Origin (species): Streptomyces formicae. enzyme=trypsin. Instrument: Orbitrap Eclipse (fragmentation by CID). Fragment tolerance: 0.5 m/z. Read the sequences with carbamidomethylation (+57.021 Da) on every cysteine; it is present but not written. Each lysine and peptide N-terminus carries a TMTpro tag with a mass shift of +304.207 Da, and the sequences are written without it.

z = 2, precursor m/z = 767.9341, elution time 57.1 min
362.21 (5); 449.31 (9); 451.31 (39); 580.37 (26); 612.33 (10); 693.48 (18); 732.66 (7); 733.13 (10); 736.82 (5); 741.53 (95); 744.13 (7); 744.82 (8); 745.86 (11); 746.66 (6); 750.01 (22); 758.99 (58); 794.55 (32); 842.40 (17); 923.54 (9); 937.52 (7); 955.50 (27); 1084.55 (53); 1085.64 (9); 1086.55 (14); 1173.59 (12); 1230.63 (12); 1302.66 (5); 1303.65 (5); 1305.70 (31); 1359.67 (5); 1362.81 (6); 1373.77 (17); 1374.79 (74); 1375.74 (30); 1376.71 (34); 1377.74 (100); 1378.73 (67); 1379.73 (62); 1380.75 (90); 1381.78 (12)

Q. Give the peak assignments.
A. 451.31 [y1]; 580.37 [y2]; 693.48 [y3]; 794.55 [y4]; 923.54 [y5]; 1086.55 [y6]; 1173.59 [y7]; 362.21 [b1]; 449.31 [b2]; 612.33 [b3]; 741.53 [b4]; 842.40 [b5]; 955.50 [b6]; 1084.55 [b7]; 937.52 [b6-H2O]; 758.99 [precursor-H2O++]; 1085.64 [b7 iso1]

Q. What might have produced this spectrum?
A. GSYETLEK (0.99)

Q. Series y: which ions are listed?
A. y1, y2, y3, y4, y5, y6 and y7.

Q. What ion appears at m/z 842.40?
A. At m/z 842.40 the ion is b5, which denotes the first 5 residues (GSYET), charge 1+.